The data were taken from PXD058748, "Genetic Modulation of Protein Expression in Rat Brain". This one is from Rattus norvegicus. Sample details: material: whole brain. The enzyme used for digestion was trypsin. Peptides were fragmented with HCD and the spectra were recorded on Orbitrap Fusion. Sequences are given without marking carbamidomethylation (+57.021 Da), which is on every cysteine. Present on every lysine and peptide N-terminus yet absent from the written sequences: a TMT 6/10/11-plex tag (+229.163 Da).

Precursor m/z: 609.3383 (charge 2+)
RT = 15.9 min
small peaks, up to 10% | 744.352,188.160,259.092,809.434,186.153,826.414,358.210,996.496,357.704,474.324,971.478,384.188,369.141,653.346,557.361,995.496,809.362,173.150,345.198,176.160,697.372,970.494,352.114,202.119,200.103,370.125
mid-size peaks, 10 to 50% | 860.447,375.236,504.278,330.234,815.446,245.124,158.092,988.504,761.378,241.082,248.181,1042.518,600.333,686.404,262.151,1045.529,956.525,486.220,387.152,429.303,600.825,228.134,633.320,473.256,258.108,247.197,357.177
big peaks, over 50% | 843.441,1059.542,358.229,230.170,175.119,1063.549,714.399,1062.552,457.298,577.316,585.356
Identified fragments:
175.119 y1
262.151 y2
375.236 y3
504.278 y4
633.320 y5
761.378 y6
860.447 y7
358.229 b1
457.298 b2
585.356 b3
714.399 b4
843.441 b5
956.525 b6
158.092 y1-NH3
245.124 y2-NH3
358.210 y3-NH3
744.352 y6-NH3
697.372 b4-NH3
826.414 b5-NH3
330.234 a1
429.303 a2
557.361 a3
686.404 a4
815.446 a5
600.333 parent-H2O++
600.825 parent-NH3++
228.134 int VQ
241.082 int EE-H2O
258.108 int QE
259.092 int EE
357.177 int VQE
369.141 int QEE-H2O
387.152 int QEE
486.220 int VQEE
230.170 cleaved tag
Proposed sequence: QVQEEISR
Probability correct: 0.99
Close rivals: none
Modifications: only the fixed ones
Calculated monoisotopic mass: 1216.6615 Da
Mass error: +0.5 ppm
Bonds covered: 7 of 7